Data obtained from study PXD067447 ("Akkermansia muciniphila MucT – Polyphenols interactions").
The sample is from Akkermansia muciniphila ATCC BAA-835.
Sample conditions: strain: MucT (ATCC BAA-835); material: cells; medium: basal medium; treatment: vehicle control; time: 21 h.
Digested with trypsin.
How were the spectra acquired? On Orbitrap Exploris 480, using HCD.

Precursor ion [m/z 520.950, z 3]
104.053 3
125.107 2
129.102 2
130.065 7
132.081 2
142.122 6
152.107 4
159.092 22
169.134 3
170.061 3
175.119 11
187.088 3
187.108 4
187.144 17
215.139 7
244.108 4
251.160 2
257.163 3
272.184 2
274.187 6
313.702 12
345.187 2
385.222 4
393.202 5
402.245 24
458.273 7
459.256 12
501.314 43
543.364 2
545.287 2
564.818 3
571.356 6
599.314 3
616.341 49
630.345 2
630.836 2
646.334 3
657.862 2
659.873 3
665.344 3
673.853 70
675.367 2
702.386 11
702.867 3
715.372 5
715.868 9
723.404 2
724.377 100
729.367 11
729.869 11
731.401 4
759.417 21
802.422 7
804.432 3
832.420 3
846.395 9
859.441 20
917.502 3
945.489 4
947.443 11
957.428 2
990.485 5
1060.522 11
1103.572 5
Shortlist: {"LTSRLMGWDVQVR": "near certain, 99%"}
Chemical formula: C68H113N21O19S; Theoretical neutral mass: 1559.8242 Da; Matched intensity: 76%; Bonds covered: 11 of 12; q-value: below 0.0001; Protein: Transcription termination/antitermination protein NusA (nusA, B2UQQ4); Position in protein: 332-344; Residues whose order the peaks leave open: S3-R4
Peaks accounted for:
724.377,y12²⁺
673.853,y11²⁺
616.341,y5
501.314,y4
402.245,y3
159.092,W immonium
759.417,b7
859.441,y7
187.144,a2
175.119,y1
1060.522,b9
715.868,y12-NH3²⁺
458.273,b4
802.422,y6
215.139,b2
571.356,b5
274.187,y2
715.372,y12-H2O²⁺
393.202,y6-NH3²⁺
990.485,y8
1103.572,y9
945.489,b8
385.222,y3-NH3
244.108,internal GW
104.053,M immonium
599.314,y5-NH3
665.344,y11-NH3²⁺
257.163,y2-NH3
917.502,a8
345.187,internal TSR
543.364,a5
251.160,y4²⁺